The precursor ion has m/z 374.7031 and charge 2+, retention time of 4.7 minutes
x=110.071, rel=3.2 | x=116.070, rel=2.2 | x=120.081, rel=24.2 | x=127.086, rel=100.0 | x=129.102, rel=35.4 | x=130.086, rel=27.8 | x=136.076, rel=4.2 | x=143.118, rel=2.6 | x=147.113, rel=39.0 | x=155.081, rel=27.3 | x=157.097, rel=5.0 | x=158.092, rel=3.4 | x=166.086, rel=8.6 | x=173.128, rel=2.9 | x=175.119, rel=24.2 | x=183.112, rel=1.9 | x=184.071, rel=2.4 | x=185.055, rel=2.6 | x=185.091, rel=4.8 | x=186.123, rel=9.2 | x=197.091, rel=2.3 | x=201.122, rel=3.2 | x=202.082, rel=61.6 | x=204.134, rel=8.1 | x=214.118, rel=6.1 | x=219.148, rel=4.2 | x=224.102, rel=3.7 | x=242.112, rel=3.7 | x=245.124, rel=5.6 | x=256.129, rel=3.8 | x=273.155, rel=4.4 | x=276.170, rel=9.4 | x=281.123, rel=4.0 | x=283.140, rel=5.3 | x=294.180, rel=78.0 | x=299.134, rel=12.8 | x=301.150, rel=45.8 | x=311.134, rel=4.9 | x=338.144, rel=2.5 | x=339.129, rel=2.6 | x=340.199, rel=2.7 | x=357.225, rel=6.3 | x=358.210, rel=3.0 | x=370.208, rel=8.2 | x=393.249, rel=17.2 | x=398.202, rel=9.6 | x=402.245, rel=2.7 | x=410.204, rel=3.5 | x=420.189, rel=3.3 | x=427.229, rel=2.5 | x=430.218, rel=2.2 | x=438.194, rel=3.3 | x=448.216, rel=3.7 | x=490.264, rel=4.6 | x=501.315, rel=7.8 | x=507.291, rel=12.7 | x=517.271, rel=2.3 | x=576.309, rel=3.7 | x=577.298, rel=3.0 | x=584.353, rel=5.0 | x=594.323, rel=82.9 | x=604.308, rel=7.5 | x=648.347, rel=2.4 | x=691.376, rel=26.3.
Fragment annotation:
y(1) +K	147.11
y(2) +F	294.18
y(3) +V	393.25
y(4) +N	507.29
y(5) +S	594.32
y(6) +P	691.38
b(2) +GP	155.08
b(3) +S	242.11
y(1)-H2O	129.10
y(1)-NH3	130.09
y(2)-H2O	276.17
y(4)-NH3	490.26
y(5)-H2O	576.31
y(5)-NH3	577.30
b(3)-H2O	224.10
b(4)-H2O	338.14
b(4)-NH3	339.13
b(5)-NH3	438.19
a(2)	127.09
a(3)	214.12
internal PS-CO	157.10
internal SN-H2O	184.07
internal PS	185.09
internal SN	202.08
internal PSN-H2O	281.12
internal SNV-H2O	283.14
internal PSN	299.13
internal SNV	301.15
internal PSNV	398.20
internal SNVF	448.22
imm(F)	120.08
Peptide call: GPSNVFK (99%)
PTMs: none; Formula: C34H53N9O10; Calculated mass: 747.3915 Da; Explained intensity: 81%; Cleavages seen: 6 of 6; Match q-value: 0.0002

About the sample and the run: Proteins were cut into peptides with trypsin. MS instrument: Orbitrap Fusion Lumos.